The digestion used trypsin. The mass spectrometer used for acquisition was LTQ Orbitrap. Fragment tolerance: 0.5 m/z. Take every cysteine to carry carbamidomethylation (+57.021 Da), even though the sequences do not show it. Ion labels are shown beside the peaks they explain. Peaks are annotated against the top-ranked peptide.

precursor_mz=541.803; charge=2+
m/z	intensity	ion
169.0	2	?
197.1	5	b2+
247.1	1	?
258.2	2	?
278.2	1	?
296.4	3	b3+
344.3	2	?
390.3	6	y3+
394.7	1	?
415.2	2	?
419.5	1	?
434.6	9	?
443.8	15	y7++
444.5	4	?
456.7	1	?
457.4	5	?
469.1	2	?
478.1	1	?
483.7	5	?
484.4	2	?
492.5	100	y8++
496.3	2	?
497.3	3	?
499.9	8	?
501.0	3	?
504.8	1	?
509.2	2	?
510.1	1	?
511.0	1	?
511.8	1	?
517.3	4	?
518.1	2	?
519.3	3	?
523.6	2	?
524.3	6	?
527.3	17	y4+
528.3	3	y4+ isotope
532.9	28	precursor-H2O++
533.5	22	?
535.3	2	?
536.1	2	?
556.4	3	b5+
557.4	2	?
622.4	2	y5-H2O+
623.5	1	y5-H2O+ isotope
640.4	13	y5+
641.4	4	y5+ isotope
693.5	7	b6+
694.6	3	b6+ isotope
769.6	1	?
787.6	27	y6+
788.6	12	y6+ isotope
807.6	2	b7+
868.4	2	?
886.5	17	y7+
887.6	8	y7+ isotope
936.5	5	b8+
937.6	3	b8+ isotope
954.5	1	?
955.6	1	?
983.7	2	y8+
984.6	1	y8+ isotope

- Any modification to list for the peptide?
  No modification to report.

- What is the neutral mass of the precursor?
  1081.591 Da, which is the difference m/z − 1.00728 multiplied by 2.

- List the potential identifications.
  VPVFIHNEK
Confidence: fairly high, 90%

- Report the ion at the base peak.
  The signal at m/z 492.5 corresponds to y8++, namely the last 8 residues (PVFIHNEK), charge 2+.

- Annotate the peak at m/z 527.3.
  m/z: 527.3 | Ion: y4+ | Description: the last 4 residues (HNEK), charge 1+

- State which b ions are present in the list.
  b2, b3, b5, b6, b7 and b8.

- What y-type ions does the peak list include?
  y3, y4, y5, y6, y7 and y8.